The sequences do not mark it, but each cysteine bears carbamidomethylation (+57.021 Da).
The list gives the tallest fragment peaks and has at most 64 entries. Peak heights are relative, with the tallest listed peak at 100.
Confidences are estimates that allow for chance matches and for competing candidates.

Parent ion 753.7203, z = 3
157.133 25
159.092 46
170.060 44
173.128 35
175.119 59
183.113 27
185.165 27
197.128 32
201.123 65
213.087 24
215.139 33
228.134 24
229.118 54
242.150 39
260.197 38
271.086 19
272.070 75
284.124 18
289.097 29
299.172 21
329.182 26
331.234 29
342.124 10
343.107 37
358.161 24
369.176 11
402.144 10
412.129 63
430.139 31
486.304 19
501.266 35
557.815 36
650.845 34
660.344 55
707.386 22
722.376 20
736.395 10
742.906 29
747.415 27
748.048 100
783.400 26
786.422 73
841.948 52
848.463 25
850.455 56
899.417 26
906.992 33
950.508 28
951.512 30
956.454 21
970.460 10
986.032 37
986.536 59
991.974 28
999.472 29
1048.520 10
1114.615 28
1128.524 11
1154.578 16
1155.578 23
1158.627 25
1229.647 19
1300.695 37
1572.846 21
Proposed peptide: QCASLQSAIADAEQRGELALK
Probability correct: 0.99
Also possible: nothing close
Modifications: only the fixed ones
Molecular formula: C93H159N29O34S
Calculated monoisotopic mass: 2258.1325 Da
Share of listed intensity explained: 54%
Bond coverage: 12 of 20
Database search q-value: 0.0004
Precursor neutral mass: 2258.139 Da
Order taken from the database: Q1-C2, A12-L18, L20-K21
Explained peaks:
173.128 → int(SL-CO)
183.113 → int(SL-H2O)
201.123 → int(SL)
242.150 → int(LQ)
260.197 → y2
271.086 → b2-H2O
272.070 → b2-NH3
289.097 → b2
329.182 → int(SLQ)
331.234 → y3
342.124 → b3-H2O
343.107 → b3-NH3
430.139 → b4-NH3
557.815 → y10(2+)
650.845 → y12(2+)
707.386 → y13(2+)
742.906 → y14(2+)
748.048 → precursor-NH3(3+)
786.422 → y15(2+)
850.455 → y16(2+)
899.417 → b17-H2O(2+)
906.992 → y17(2+)
950.508 → y18(2+)
956.454 → b18-NH3(2+)
986.032 → y19(2+)
986.536 → y19(2+) iso1
991.974 → b19-NH3(2+)
1114.615 → y10
1229.647 → y11
1300.695 → y12

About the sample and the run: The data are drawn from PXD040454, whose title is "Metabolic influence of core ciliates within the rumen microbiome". Derived from Capra hircus. Sample details: material: rumen fluid. The protease used was trypsin. MS/MS acquired on Q Exactive HF.